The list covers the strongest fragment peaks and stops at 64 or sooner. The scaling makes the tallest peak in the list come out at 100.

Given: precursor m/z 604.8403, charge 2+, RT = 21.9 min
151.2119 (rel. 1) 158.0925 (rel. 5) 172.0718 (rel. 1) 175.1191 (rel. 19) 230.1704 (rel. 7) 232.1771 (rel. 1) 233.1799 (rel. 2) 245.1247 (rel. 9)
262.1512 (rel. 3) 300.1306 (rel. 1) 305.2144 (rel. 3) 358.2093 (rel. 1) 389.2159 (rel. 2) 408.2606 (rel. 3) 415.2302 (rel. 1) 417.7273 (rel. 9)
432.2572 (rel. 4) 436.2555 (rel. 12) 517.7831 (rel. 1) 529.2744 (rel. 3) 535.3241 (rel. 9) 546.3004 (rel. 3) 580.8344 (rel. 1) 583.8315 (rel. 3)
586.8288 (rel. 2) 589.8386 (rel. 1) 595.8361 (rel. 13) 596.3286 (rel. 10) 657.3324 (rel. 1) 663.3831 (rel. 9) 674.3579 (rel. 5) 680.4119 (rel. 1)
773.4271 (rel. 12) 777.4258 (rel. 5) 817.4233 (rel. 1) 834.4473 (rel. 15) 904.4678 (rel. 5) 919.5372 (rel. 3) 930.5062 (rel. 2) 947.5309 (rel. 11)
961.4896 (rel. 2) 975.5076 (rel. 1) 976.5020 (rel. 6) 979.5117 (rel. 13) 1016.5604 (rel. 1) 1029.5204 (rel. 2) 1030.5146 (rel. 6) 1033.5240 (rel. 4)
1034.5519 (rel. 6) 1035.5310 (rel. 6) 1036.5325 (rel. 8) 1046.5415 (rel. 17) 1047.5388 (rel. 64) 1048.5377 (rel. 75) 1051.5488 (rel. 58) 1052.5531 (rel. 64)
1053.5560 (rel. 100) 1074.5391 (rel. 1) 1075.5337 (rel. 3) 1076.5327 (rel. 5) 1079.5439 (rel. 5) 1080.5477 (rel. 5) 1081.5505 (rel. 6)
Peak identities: y1 +R = 175.12; y2 +S = 262.15; y4 +GL = 432.26; y5 +N = 546.30; y6 +Q = 674.36; y7 +V = 773.43; b1 +(tmtpro)-M = 436.26; b2 +V = 535.32; b3 +Q = 663.38; b4 +N = 777.43; b5 +G = 834.45; b6 +L = 947.53; y1-NH3 = 158.09; y2-NH3 = 245.12; y3-NH3 = 358.21; y4-NH3 = 415.23; y5-NH3 = 529.27; y6-NH3 = 657.33; b5-NH3 = 817.42; b6-NH3 = 930.51; b7-H2O = 1016.56; a1 = 408.26; a6 = 919.54; p-H2O^2+ = 595.84; p-NH3^2+ = 596.33; int(QNG) = 300.13; whole tag = 305.21
Candidate sequences:
* (tmtpro)-MVQNGLSR (very high, 99%)
PTMs: a TMTpro tag on the N-terminus
Theoretical neutral mass: 1207.6668 Da
Error: -0.6 ppm
Backbone bonds with an ion: 7 of 7
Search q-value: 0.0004
Neutral mass: 1207.666 Da
Termini: one end was not made by the enzyme

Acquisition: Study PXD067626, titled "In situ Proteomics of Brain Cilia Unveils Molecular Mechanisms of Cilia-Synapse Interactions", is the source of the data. Organism of origin: Mus musculus. Conditions of this sample: extract: streptavidin-enriched biotinylated proteins; fraction: fraction 9. Proteins were digested with trypsin. Fragmentation was done with HCD.